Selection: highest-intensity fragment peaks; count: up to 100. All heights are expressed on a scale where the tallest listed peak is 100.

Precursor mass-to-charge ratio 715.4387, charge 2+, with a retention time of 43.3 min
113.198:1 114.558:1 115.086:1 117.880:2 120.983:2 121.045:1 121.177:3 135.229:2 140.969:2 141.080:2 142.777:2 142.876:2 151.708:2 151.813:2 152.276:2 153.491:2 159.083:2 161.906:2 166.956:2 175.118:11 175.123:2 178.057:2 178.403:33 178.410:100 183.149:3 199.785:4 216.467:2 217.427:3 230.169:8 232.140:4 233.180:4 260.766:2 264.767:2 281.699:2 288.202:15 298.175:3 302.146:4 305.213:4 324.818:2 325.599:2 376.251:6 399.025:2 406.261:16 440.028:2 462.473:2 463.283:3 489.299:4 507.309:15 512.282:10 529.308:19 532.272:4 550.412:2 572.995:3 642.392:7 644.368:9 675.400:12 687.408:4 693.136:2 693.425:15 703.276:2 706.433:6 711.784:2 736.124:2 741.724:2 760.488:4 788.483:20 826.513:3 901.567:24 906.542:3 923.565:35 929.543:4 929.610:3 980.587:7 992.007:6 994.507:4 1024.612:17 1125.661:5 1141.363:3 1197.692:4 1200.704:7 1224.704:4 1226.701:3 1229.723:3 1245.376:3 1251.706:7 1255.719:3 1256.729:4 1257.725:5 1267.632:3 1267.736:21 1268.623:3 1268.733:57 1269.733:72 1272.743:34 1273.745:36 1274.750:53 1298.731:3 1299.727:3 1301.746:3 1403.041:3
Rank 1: (tmtpro)-TTPALLPLSGR
How sure: confident, 99%
Modifications: a TMTpro tag on the N-terminus; Formula: C58[13C]7H113N15[15N]2O18; Theoretical neutral mass: 1428.8625 Da; Precursor mass error: +0.2 ppm; Backbone bonds with an ion: 8 of 10; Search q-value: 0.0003; Source protein: Mannosyl-oligosaccharide 1,2-alpha-mannosidase IB (MAN1A2, O60476); Location: 2-12; Taxon: Homo sapiens
Interpreted peaks: 175.12: y1, 232.14: y2, 298.18: int. PLS, 302.15: y3-NH3, 305.21: tag ion, 406.26: b1, 489.30: b2-H2O, 507.31: b2, 512.28: y5-NH3, 529.31: y5, 642.39: y6, 675.40: b4, 706.43: precursor-H2O^2+, 760.49: a5, 788.48: b5, 826.51: y8, 901.57: b6, 906.54: y9-NH3, 923.57: y9, 1024.61: y10

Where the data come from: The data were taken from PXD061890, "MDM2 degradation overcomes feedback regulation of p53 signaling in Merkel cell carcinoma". Taxon: Homo sapiens. Digestion was done with trypsin. Spectra were recorded on Orbitrap Fusion Lumos using HCD fragmentation.